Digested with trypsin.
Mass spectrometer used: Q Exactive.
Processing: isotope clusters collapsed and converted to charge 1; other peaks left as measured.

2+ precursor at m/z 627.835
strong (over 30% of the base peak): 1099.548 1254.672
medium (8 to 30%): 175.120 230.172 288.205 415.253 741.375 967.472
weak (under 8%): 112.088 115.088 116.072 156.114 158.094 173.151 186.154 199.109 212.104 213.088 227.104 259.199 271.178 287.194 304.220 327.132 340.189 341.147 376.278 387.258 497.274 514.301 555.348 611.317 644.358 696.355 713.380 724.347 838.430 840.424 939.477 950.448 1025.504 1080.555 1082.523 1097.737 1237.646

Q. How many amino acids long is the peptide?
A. 9 residues.

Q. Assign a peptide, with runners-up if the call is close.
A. [TMT6plex]-GQPDNPELR (99%)

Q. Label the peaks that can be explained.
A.
- 112.09: imm R-NH3
- 158.09: y1-NH3+
- 175.12: y1+
- 199.11: int(PE-CO)
- 212.10: int(NP)
- 213.09: int(PD)
- 227.10: int(PE)
- 230.17: whole tag
- 259.20: a1+
- 271.18: y2-NH3+
- 287.19: b1+
- 288.21: y2+
- 327.13: int(PDN)
- 340.19: int(PEL)
- 341.15: int(QPD)
- 387.26: a2+
- 415.25: b2+
- 497.27: y4-NH3+
- 514.30: y4+
- 611.32: y5-NH3+
- 713.38: a5+
- 724.35: b5-NH3+
- 741.38: b5+
- 838.43: b6+
- 840.42: y7+
- 939.48: a7+
- 950.45: b7-NH3+
- 967.47: b7+
- 1080.56: b8+
- 1254.67: precursor+